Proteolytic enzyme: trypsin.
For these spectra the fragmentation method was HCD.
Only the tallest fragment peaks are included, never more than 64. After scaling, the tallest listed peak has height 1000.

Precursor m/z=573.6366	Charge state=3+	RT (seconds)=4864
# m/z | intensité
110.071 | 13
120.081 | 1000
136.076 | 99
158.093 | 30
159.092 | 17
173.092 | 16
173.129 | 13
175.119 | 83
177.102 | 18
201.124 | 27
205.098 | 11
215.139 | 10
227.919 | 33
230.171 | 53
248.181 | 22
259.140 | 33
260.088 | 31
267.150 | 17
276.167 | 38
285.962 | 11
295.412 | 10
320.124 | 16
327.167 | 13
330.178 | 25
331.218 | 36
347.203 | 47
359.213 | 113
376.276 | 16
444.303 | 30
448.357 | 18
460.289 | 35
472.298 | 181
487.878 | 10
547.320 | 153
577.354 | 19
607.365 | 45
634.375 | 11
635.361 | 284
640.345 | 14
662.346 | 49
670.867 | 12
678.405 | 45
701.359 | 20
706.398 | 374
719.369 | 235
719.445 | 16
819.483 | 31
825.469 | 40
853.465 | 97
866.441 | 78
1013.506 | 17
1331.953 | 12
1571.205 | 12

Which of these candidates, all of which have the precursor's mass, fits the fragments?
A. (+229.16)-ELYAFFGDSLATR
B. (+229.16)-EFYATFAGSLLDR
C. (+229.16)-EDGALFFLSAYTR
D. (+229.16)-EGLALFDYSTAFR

Answer: A ((+229.16)-ELYAFFGDSLATR). Per candidate, the matched b and y ions number 14 for A, 2 for B, 3 for C and 2 for D.

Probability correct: 99%
Peak identities: Imm-F at 120.08; Imm-Y at 136.08; y1-NH3 at 158.09; int AT at 173.09; int SL-CO at 173.13; y1 at 175.12; int FG-CO at 177.10; int SL at 201.12; int FG at 205.10; intact tag at 230.17; y2-NH3 at 259.14; int GDS at 260.09; y2 at 276.17; int FGD at 320.12; y3-NH3 at 330.18; a1 at 331.22; y3 at 347.20; b1 at 359.21; a2 at 444.30; y4 at 460.29; b2 at 472.30; y5 at 547.32; a3 at 607.37; b3 at 635.36; y6 at 662.35; a4 at 678.41; y7-H2O at 701.36; b4 at 706.40; y7 at 719.37; a5 at 825.47; b5 at 853.47; y8 at 866.44; y9 at 1013.51